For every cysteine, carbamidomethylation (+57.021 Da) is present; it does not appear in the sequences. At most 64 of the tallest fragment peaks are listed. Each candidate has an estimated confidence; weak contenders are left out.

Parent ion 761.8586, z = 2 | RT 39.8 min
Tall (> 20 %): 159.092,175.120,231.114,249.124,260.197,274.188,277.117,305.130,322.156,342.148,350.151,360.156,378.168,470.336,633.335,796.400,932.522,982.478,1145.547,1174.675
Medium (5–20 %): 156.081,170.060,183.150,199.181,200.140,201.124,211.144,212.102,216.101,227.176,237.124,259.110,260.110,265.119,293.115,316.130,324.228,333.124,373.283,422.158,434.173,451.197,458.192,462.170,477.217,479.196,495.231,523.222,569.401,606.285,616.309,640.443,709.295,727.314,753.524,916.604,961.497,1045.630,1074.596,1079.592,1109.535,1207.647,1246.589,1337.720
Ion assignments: 175.120 y1, 274.188 y2, 633.335 y5, 796.400 y6, 982.478 y7, 1145.547 y8, 1246.589 y9, 277.117 b2, 378.168 b3, 727.314 b5, 616.309 y5-NH3, 259.110 b2-H2O, 360.156 b3-H2O, 523.222 b4-H2O, 709.295 b5-H2O, 249.124 a2, 237.124 int. TY-CO, 265.119 int. TY, 451.197 int. TYW, 159.092 imm W
Best match: EFTYWYPFDVR
Est. probability: 0.99
Also possible: none found
Modified residues: none
Elemental formula: C76H95N15O19
Share of listed intensity explained: 51%
Bond coverage: 7 of 10
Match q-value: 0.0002
Probable co-eluting peptide: WYEEYLAVPIIK/2 at m/z 762.42, with 260.197 y2, 350.151 b2, 373.283 y3, 470.336 y4, 479.196 b3, 569.401 y5, 640.443 y6, 753.524 y7, 1045.630 y9, 1174.675 y10

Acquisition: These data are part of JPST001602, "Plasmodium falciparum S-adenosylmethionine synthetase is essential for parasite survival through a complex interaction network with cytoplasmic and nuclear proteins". Sample details: organism: Plasmodium falciparum; strain: NF54; extract: streptavidin pull-down of biotinylated proteins; method: nanoLC-MS/MS Orbitrap Exploris 480 DDA positive mode. Protein digestion was performed with trypsin. Fragmentation was carried out by HCD.